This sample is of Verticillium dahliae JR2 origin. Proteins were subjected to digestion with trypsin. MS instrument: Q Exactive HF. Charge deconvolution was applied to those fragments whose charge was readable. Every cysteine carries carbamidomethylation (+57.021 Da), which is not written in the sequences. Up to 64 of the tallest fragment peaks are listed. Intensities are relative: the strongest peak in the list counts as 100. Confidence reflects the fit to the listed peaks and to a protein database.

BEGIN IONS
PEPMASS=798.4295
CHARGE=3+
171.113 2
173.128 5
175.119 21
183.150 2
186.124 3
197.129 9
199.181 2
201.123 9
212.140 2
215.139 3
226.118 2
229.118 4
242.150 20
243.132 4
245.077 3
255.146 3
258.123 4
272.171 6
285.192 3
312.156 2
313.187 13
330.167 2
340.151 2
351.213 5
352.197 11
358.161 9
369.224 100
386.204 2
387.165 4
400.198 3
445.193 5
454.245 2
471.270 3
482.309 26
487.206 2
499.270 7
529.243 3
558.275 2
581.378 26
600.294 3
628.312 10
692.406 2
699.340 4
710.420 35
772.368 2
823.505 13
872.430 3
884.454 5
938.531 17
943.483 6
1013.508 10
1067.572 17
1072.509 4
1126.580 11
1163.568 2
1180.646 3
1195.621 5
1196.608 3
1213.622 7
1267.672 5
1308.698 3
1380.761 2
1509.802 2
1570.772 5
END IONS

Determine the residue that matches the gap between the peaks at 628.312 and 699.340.
Difference 71.028, in line with alanine (A) (residue mass 71.037).

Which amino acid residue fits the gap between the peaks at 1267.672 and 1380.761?
The separation is 113.089, consistent with leucine or isoleucine (L/I) at residue mass 113.084.

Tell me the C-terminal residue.
Arginine, R.

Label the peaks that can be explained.
171.113 -> internal-AV | 173.128 -> internal-LS-CO | 175.119 -> y1 | 186.124 -> internal-GK | 201.123 -> internal-LS | 215.139 -> internal-EL-CO | 229.118 -> internal-DI | 242.150 -> b3 | 243.132 -> internal-EL | 245.077 -> internal-ED | 255.146 -> y2-NH3 | 258.123 -> internal-AW | 272.171 -> y2 | 285.192 -> a4 | 312.156 -> internal-ELS-H2O | 313.187 -> b4 | 330.167 -> internal-ELS | 340.151 -> internal-IED-H2O | 351.213 -> y3-H2O | 352.197 -> y3-NH3 | 358.161 -> internal-IED | 369.224 -> y3 | 386.204 -> internal-EAGK | 387.165 -> internal-AWE | 445.193 -> internal-SIED | 471.270 -> a5 | 482.309 -> y4 | 487.206 -> internal-EDIE | 499.270 -> b5 | 581.378 -> y5 | 628.312 -> b6 | 692.406 -> y6-H2O | 699.340 -> b7 | 710.420 -> y6 | 823.505 -> y7 | 884.454 -> b9 | 938.531 -> y8 | 1013.508 -> b10 | 1067.572 -> y9 | 1126.580 -> b11 | 1180.646 -> y10 | 1195.621 -> b12-H2O | 1196.608 -> b12-NH3 | 1213.622 -> b12 | 1267.672 -> y11 | 1308.698 -> b13-H2O | 1380.761 -> y12 | 1509.802 -> y13 | 1570.772 -> b15

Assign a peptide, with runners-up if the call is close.
AAVAWEAGKELSIEDIEVLPPR, 99%

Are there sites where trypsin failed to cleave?
Yes, 1; the enzyme did not cut after K9.

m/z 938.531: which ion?
m/z 938.531 is y8: the last 8 residues (DIEVLPPR), charge 1+.

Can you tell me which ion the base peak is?
For m/z 369.224, the assignment is y3: the last 3 residues (PPR), charge 1+.